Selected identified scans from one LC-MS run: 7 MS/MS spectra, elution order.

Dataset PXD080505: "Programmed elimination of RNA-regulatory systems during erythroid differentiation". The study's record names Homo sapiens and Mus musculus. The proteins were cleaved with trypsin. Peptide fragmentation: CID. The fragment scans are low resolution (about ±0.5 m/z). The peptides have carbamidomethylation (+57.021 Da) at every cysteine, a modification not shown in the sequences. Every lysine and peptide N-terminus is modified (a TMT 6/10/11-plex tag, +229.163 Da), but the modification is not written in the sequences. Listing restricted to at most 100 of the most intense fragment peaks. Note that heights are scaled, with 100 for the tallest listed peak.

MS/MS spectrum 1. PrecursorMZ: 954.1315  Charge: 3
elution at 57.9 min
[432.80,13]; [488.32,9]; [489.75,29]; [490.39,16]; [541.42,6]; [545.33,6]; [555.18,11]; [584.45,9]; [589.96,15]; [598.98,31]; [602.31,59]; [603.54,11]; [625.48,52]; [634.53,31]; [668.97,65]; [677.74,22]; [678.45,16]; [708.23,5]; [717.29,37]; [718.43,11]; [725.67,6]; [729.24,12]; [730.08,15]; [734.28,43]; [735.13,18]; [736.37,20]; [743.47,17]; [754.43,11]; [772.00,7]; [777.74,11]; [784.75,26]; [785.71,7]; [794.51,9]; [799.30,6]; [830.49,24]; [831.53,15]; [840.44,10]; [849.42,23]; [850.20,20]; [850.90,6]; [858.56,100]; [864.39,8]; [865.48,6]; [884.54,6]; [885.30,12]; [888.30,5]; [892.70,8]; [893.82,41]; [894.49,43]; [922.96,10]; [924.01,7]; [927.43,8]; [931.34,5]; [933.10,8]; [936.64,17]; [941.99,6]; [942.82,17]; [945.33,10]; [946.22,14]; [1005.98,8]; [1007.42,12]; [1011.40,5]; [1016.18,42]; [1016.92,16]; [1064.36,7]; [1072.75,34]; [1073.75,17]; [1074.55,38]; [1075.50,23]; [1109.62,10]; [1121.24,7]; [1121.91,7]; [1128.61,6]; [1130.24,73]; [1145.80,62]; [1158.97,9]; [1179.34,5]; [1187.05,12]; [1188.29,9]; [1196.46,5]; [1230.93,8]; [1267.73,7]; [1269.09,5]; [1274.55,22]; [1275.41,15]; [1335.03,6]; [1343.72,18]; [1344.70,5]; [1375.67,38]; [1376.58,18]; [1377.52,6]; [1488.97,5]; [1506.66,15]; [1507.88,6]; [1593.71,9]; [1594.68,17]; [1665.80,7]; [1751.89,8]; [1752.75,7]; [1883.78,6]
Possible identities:
1. LQQHQNMSASMTEAEDLDGGSLLR (prob. 99%)
Modifications: only the fixed ones | Mass error: +1.1 ppm | Intensity explained: 56% | Order not shown by the fragments: L1-H4
Peak annotations: 432.80 (b5(2+)); 488.32 (y4); 489.75 (b6(2+)); 545.33 (y5); 555.18 (b7(2+)); 598.98 (b8(2+)); 602.31 (y6); 634.53 (b9(2+)); 677.74 (b10(2+)); 717.29 (y7); 718.43 (y7+i); 736.37 (b4); 743.47 (b11(2+)); 830.49 (y8); 831.53 (y8+i); 849.42 (b13-18(2+)); 858.56 (b13(2+)); 864.39 (b5); 893.82 (b14(2+)); 927.43 (y9-18); 933.10 (y18-18(2+)); 941.99 (y18(2+)); 945.33 (y9); 1007.42 (b16-17(2+) or b16-18(2+)); 1016.18 (b16(2+)); 1072.75 (b17(2+)); 1074.55 (y10); 1075.50 (y10+i); 1109.62 (b7); 1128.61 (y11-17); 1130.24 (b18(2+)); 1158.97 (b19(2+)); 1196.46 (b8); 1230.93 (b21(2+)); 1267.73 (b9); 1274.55 (y12); 1275.41 (y12+i); 1343.72 (b23(2+)); 1375.67 (y13); 1376.58 (y13+i); 1506.66 (y14); 1593.71 (y15); 1751.89 (y17); 1752.75 (y17+i)

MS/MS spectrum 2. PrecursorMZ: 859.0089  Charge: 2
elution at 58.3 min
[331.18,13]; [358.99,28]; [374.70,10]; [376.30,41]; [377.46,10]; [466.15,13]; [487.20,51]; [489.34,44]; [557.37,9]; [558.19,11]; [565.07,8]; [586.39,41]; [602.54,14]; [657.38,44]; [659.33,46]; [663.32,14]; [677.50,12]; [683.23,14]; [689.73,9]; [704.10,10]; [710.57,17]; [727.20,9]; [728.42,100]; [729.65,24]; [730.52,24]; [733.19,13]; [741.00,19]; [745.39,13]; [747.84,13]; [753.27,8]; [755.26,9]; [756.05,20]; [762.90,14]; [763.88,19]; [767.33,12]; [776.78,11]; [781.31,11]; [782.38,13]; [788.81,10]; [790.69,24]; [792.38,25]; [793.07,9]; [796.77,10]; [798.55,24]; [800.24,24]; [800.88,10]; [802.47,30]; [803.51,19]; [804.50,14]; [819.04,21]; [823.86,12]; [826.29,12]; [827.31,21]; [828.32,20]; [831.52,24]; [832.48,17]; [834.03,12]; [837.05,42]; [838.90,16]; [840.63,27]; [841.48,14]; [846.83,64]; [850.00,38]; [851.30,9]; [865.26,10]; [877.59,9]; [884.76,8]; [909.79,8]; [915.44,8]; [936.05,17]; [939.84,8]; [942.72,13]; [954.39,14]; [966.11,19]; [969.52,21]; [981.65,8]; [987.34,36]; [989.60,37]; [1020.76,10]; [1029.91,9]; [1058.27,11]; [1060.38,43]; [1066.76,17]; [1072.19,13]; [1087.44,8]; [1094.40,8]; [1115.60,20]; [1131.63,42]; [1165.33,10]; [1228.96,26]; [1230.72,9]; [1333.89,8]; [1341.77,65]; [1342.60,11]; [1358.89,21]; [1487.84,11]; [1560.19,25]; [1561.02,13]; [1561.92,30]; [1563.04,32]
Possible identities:
1. EQVAAMQAGLLK (prob. 99%)
Modifications: only the fixed ones | Mass error: +1.3 ppm | Intensity explained: 35% | Order not shown by the fragments: M6-Q7
Peak annotations: 331.18 (a1); 376.30 (y1); 377.46 (y1+i); 487.20 (b2); 489.34 (y2); 586.39 (b3); 602.54 (y3); 657.38 (b4); 659.33 (y4); 728.42 (b5); 730.52 (y5); 850.00 (prec-18(2+)); 969.52 (b7-18); 989.60 (y7); 1087.44 (a9); 1115.60 (b9); 1131.63 (y9); 1230.72 (y10); 1341.77 (b11); 1342.60 (b11+i); 1358.89 (y11)

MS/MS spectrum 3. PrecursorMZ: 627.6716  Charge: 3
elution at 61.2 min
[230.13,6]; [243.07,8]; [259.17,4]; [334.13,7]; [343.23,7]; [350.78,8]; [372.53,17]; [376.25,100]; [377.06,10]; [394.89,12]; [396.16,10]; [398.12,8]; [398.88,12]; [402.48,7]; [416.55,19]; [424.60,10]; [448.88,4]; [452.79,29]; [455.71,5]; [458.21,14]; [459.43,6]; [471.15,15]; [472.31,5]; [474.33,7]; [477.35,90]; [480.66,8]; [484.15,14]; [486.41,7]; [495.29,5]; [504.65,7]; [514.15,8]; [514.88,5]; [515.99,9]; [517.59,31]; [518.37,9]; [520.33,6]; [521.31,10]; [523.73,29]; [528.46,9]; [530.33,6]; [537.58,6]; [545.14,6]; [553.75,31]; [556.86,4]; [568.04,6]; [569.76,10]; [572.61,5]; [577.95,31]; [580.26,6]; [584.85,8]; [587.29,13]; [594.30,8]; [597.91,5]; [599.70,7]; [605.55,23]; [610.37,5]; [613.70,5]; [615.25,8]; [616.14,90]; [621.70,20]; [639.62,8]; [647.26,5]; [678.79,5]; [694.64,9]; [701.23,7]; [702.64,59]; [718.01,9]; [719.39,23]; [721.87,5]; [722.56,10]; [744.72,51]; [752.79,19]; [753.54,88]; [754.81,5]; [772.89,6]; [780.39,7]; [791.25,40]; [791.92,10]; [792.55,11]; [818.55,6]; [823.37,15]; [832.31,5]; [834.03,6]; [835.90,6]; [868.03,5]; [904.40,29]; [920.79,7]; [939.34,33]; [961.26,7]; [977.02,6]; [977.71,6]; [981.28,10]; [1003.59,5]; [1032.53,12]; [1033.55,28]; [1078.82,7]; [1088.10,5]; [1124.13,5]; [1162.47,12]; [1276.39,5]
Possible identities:
1. DIEGFLEENQTK (prob. 99%)
Modifications: only the fixed ones | Mass error: -0.2 ppm | Intensity explained: 40% | Order not shown by the fragments: D1-I2, G4-F5, N9-Q10
Peak annotations: 376.25 (y1); 377.06 (y1+i); 396.16 (b5(2+)); 452.79 (b6(2+)); 458.21 (b2); 477.35 (y2); 517.59 (b7(2+)); 587.29 (b3); 621.70 (prec-18(3+)); 702.64 (b10(2+)); 719.39 (y4); 753.54 (b11(2+)); 791.25 (b5); 904.40 (b6); 1033.55 (b7); 1162.47 (b8)

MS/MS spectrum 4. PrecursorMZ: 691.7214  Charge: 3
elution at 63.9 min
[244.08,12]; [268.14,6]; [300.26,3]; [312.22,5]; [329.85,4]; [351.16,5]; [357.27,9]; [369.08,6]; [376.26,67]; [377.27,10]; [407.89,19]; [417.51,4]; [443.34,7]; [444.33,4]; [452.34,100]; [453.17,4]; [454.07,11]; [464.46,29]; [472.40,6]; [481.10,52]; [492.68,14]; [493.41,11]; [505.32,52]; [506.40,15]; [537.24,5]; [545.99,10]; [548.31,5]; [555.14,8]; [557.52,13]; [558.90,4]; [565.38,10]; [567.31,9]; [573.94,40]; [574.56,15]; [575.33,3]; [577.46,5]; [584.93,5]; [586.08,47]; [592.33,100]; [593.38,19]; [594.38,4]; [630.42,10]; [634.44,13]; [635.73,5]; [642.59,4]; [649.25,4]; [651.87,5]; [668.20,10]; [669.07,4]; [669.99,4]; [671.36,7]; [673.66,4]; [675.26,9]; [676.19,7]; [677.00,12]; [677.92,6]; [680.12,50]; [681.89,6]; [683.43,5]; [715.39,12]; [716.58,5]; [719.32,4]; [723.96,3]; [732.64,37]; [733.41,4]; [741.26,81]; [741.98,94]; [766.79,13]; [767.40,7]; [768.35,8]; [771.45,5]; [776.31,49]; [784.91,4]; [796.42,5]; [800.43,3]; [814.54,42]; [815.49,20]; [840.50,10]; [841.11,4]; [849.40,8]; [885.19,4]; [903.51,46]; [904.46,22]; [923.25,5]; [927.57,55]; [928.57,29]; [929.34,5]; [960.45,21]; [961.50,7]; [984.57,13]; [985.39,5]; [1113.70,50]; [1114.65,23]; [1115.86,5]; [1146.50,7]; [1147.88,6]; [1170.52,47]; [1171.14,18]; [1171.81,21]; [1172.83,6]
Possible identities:
1. EIDQVLGEGPITSEK (prob. 99%)
Modifications: only the fixed ones | Mass error: +0.8 ppm | Intensity explained: 69% | Order not shown by the fragments: E1-Q4, I11-T12
Peak annotations: 376.26 (y1); 377.27 (y1+i); 407.89 (b5(2+)); 452.34 (y6(2+)); 464.46 (b6(2+)); 481.10 (y7(2+)); 492.68 (b7(2+)); 505.32 (y2); 506.40 (y2+i); 557.52 (b8(2+)); 573.94 (y9(2+)); 586.08 (b9(2+)); 592.33 (y3); 593.38 (y3+i); 630.42 (y10(2+)); 634.44 (b10(2+)); 680.12 (y11(2+)); 715.39 (b4); 716.58 (b4+i); 732.64 (b12-18(2+)); 741.26 (b12(2+)); 784.91 (b13(2+)); 796.42 (b5-18); 814.54 (b5); 815.49 (b5+i); 840.50 (b14-18(2+)); 903.51 (y6); 904.46 (y6+i); 927.57 (b6); 928.57 (b6+i); 960.45 (y7); 961.50 (y7+i); 984.57 (b7); 985.39 (b7+i); 1113.70 (b8); 1114.65 (b8+i); 1146.50 (y9); 1170.52 (b9)

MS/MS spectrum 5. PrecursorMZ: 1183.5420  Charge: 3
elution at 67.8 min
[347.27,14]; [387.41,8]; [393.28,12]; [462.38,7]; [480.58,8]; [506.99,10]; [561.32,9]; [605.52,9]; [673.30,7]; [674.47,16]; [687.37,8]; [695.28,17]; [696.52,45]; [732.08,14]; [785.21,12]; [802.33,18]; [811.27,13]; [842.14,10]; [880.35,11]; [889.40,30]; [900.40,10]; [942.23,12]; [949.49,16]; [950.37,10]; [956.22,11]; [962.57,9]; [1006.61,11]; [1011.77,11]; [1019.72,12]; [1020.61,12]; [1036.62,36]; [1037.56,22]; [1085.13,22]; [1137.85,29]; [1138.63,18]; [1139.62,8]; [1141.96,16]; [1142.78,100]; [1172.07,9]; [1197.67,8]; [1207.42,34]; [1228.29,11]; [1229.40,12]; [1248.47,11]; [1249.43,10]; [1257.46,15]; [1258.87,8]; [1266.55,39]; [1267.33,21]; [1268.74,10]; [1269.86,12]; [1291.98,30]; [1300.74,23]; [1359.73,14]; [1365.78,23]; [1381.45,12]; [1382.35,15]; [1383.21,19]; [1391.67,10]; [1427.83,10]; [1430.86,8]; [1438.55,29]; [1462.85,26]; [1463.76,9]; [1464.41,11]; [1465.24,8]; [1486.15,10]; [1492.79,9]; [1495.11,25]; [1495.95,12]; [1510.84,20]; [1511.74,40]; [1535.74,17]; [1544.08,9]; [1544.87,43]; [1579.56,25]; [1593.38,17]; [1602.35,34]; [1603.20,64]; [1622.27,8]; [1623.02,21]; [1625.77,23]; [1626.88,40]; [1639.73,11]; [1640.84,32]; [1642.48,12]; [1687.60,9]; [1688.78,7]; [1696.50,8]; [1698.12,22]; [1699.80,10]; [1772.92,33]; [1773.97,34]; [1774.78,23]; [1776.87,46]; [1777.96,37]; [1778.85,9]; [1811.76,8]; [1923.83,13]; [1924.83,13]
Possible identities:
1. YSSQFGGGSQYAYFHEEDETSFQLVDTAR (prob. 99%)
Modifications: only the fixed ones | Mass error: +1.0 ppm | Intensity explained: 33% | Order not shown by the fragments: S2-Q4, F5-G8, S9-Y11, E17-D18, E19-T20, F22-Q23, V25-D26, T27-R29
Peak annotations: 347.27 (y3); 393.28 (b1); 561.32 (y5); 674.47 (y6); 695.28 (b4); 696.52 (y17(3+) or b11(2+)); 949.49 (y8); 950.37 (y8+i); 962.57 (y16(2+)); 1036.62 (y9); 1037.56 (y9+i); 1141.96 (b18(2+)); 1197.67 (b19-18(2+)); 1257.46 (b20(2+)); 1266.55 (y11); 1268.74 (y21(2+)); 1300.74 (b21(2+)); 1391.67 (b11); 1427.83 (y25(2+)); 1462.85 (b12); 1463.76 (b12+i); 1492.79 (y13-18); 1510.84 (y13); 1625.77 (b13); 1639.73 (y14); 1772.92 (b14); 1773.97 (b14+i); 1776.87 (y15); 1777.96 (y15+i); 1923.83 (y16); 1924.83 (y16+i)

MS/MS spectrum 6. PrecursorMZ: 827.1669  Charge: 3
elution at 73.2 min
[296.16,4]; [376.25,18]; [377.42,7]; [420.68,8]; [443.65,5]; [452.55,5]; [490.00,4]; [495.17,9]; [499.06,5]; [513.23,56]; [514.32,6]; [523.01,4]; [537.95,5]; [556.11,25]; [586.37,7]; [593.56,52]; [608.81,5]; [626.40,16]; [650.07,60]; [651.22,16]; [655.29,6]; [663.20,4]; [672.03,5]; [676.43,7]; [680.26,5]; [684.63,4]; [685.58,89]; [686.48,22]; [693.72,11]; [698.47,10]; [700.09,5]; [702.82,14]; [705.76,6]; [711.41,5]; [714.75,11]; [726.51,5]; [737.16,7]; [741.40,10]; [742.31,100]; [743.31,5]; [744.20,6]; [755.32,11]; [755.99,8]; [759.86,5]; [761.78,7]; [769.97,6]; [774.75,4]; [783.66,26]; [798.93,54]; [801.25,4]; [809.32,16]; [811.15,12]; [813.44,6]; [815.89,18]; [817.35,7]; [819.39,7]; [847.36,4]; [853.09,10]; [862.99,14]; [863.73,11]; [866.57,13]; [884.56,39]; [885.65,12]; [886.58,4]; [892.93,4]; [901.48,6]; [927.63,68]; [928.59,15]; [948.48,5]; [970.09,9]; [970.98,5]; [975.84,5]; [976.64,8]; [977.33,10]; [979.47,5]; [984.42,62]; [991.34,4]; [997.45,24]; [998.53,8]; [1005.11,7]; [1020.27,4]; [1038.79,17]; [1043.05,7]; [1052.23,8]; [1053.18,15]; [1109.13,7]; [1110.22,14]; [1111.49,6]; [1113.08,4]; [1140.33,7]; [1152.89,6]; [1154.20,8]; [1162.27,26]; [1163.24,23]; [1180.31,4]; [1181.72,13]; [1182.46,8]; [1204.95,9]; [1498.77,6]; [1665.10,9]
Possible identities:
1. KLDAGNQLALIEELHK (prob. 99%)
Modifications: only the fixed ones | Mass error: +0.4 ppm | Intensity explained: 55% | Order not shown by the fragments: K1-D3, A4-Q7
Peak annotations: 376.25 (y1); 377.42 (y1+i); 513.23 (y2); 514.32 (y2+i); 556.11 (y7(2+) or y13(3+)); 593.56 (b7(2+)); 626.40 (y3); 650.07 (b8(2+)); 685.58 (b9(2+)); 742.31 (b10(2+)); 755.32 (y4); 798.93 (b11(2+)); 862.99 (b12(2+)); 866.57 (y5-18); 884.56 (y5); 885.65 (y5+i); 927.63 (b13(2+)); 979.47 (y6-18); 984.42 (b14(2+)); 997.45 (y6); 998.53 (y6+i); 1181.72 (y8); 1665.10 (y13)

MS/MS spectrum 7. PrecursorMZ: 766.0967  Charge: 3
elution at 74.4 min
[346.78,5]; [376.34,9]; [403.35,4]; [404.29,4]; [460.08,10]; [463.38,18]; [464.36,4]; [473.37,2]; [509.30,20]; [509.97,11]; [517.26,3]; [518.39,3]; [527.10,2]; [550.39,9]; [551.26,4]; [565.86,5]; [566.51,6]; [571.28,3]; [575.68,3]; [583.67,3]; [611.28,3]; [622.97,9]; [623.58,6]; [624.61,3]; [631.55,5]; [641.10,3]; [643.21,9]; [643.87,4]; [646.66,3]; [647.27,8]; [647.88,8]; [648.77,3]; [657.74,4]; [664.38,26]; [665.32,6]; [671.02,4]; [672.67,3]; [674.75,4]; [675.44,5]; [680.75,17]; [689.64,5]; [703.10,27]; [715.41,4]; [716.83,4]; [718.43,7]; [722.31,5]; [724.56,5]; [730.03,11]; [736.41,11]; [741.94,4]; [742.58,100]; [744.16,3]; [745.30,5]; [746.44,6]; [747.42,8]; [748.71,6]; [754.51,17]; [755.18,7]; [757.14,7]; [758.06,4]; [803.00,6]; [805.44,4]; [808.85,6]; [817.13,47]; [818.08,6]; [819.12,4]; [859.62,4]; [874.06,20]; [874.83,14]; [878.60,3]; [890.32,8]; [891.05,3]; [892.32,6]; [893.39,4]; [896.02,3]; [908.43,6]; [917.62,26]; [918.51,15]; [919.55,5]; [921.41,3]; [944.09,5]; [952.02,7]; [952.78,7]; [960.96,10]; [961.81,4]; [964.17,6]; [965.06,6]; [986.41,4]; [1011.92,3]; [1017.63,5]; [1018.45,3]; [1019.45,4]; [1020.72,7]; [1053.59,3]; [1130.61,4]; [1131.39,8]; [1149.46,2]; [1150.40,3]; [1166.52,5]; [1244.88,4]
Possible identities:
1. HLPDILVINCEVNSSK (prob. 99%)
Modifications: only the fixed ones | Mass error: +0.9 ppm | Intensity explained: 34% | Order not shown by the fragments: H1-D4, E11-V12
Peak annotations: 376.34 (y1); 460.08 (b6(2+)); 463.38 (y2); 464.36 (y2+i); 509.30 (b7(2+)); 550.39 (y3); 551.26 (y3+i); 622.97 (b9(2+)); 664.38 (y4); 665.32 (y4+i); 703.10 (b10(2+)); 803.00 (y12(2+)); 805.44 (b5); 817.13 (b12(2+)); 874.06 (b13(2+)); 917.62 (b14(2+)); 960.96 (b15(2+)); 1017.63 (b7); 1018.45 (b7+i); 1166.52 (y8); 1244.88 (b9)